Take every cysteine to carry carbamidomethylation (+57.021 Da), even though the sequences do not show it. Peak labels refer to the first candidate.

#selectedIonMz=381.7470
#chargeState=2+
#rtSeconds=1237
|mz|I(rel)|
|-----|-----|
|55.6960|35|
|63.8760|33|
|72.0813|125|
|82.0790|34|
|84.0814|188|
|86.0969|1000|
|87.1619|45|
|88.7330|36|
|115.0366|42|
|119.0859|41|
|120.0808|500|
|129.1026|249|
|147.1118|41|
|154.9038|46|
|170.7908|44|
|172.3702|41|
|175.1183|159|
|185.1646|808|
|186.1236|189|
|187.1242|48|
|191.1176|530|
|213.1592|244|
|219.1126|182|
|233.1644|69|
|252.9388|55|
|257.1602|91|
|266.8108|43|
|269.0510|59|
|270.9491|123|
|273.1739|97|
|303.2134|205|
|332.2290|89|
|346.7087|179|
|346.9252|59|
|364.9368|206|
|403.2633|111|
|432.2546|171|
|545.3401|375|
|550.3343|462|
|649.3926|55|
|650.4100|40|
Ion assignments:
- y1 +K, 147.1118
- y3 +GK, 332.2290
- y4 +A, 403.2633
- y5 +F, 550.3343
- y6 +V, 649.3926
- b2 +IV, 213.1592
- y1-18, 129.1026
- a2, 185.1646
- internal GK, 186.1236
- internal FA-28, 191.1176
- internal FA, 219.1126
- internal AGK, 257.1602
- imm V, 72.0813
- imm K-17, 84.0814
- imm L/I, 86.0969
- imm F, 120.0808
Peptide: IVFAGKK (99%)
Molecular formula: C37H63N9O8; Monoisotopic mass: 761.4800 Da; Backbone bonds with an ion: 5 of 6; Source protein: Imidazolonepropionase (hutI, A0ABN3ZFY3); Location: 47-53; Order not shown by the fragments: G5-K6

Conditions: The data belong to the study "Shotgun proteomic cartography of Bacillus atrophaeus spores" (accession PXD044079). The biological source of the sample is Bacillus atrophaeus ATCC 9372. Sample details: strain: ATCC 9372; material: spores; extract: SDS-PAGE single band, trypsin digest. Protease used: trypsin. Run on Q Exactive HF.